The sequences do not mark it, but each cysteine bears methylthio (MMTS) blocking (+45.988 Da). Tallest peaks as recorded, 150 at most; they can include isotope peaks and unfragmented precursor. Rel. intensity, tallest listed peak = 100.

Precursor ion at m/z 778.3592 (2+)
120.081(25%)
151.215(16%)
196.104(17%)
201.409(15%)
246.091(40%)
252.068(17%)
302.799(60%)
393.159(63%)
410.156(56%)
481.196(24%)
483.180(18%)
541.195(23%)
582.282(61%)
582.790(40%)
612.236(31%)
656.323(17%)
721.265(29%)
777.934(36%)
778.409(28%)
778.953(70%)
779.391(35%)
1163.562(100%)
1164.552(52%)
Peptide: NMFPPNLVEACFK
Certainty: 60%
Also possible: other (confidence 40%)
Measured neutral mass: 1554.704 Da
Peak identities:
* 120.08 = imm. F
* 246.09 = b2+
* 393.16 = b3+
* 582.28 = y10++
* 1163.56 = y10+

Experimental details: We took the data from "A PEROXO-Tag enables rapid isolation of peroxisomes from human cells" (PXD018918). The sample is from Homo sapiens. Experimental condition: strain: HEK293T; material: whole-cell lysate; extract: none (whole-cell digest); pool: Control-PEROXO and HA-PEROXO cells combined, high pH fractionated. Cleavage enzyme: trypsin. Which instrument? Q Exactive HF-X.